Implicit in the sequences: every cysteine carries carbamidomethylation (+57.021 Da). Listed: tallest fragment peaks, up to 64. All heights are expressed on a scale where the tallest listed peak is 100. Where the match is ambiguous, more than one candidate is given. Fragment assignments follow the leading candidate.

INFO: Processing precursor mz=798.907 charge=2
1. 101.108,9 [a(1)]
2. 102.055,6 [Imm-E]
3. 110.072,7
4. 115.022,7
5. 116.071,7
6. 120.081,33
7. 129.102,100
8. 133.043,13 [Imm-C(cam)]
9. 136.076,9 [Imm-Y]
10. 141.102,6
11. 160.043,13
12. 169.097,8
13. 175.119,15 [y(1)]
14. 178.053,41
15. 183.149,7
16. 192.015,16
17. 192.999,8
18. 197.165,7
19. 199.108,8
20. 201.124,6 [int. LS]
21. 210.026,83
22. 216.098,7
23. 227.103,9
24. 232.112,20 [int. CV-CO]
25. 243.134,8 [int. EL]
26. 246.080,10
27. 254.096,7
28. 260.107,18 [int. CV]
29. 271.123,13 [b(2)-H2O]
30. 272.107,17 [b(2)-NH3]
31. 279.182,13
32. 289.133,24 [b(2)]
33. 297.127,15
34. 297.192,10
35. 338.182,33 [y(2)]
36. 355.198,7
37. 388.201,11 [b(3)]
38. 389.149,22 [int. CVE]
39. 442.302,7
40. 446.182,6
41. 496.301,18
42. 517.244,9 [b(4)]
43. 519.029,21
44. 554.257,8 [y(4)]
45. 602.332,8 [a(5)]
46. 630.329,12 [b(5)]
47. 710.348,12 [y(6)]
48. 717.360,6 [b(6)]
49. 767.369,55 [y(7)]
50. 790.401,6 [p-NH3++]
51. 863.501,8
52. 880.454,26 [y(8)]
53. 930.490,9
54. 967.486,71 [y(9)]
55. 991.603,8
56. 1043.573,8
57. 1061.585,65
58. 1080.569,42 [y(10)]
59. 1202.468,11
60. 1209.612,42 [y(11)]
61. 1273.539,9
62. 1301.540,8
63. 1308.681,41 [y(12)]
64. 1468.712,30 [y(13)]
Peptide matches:
* KCVELSIGGVSEYR - firm
Modifications: only the fixed ones | Chemical formula: C68H113N19O23S | Calculated monoisotopic mass: 1595.7977 Da | Matched intensity: 49% | Bond coverage: 11 of 13 | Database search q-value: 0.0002 | Precursor neutral mass: 1595.799 Da

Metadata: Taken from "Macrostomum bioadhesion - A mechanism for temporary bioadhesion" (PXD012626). Material from Macrostomum lignano was analysed. Digestion: Lys-N. Which instrument and fragmentation? Q Exactive and HCD.